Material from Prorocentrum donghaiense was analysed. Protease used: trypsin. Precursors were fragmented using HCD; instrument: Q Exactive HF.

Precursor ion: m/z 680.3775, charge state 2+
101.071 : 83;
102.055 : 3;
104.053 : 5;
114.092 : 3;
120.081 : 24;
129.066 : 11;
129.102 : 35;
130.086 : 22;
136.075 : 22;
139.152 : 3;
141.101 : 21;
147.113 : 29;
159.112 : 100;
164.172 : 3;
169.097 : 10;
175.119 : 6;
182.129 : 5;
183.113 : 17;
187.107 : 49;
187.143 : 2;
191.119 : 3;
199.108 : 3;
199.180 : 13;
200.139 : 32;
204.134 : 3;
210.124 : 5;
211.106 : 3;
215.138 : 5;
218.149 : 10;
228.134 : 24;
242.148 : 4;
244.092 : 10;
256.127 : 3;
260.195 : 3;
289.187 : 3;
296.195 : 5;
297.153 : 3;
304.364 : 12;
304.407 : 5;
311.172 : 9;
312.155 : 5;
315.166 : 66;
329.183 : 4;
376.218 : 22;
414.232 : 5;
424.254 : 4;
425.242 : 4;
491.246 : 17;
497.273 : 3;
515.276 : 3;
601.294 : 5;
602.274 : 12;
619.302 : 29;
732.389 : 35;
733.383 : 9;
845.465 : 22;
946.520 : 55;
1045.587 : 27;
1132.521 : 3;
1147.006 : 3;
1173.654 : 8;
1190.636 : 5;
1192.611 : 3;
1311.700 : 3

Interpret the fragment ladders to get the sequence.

The precursor is at m/z 680.3775, its charge is 2+, and its neutral mass is 1358.740 Da.

From the C-terminus, the y series, with water plus one proton (19.018) as its origin:
y1 147.113: +128.095 = K
y2 218.149: +71.036 = A
y3 289.187: +71.038 = A
y4 376.218: +87.031 = S
y5 491.246: +115.028 = D
y6 619.302: +128.056 = Q
y7 732.389: +113.087 = L/I
y8 845.465: +113.076 = L/I
y9 946.520: +101.055 = T
y10 1045.587: +99.067 = V
y11 1173.654: +128.067 = Q
Remainder from the last y ion to MH+: 186.09 = a mass that would fit W, or S + V

With a proton (1.007) as the starting point, the b ladder from the N-terminus reads:
b2 187.107: +186.100 = a mass that would fit S + V
b3 315.166: +128.059 = Q
b4 414.232: +99.066 = V
b5 515.276: +101.044 = T

Putting the steps together: {186.100}QVTLLQDSAAK. This is not a full sequence. L = Leu or Ile.

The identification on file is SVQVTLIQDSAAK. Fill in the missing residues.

SV weighs 186.100, for the gap of 186.100.
The peptide's calculated mass is 1358.741 Da.

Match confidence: very strong
Peak identities: imm. Q at 101.071, y1-H2O+ at 129.102, y1-NH3+ at 130.086, y1+ at 147.113, a2+ at 159.112, b2-H2O+ at 169.097, b2+ at 187.107, TL-CO internal at 187.143, y2-H2O+ at 200.139, TL internal at 215.138, y2+ at 218.149, VQ internal at 228.134, IQ internal at 242.148, QD internal at 244.092, y3+ at 289.187, b3-H2O+ at 297.153, QVT-H2O internal at 311.172, b3+ at 315.166, QVT internal at 329.183, y4+ at 376.218, b4+ at 414.232, y5+ at 491.246, b5-H2O+ at 497.273, b5+ at 515.276, y6-H2O+ at 601.294, y6-NH3+ at 602.274, y6+ at 619.302, y7+ at 732.389, y8+ at 845.465, y9+ at 946.520, y10+ at 1045.587, y11+ at 1173.654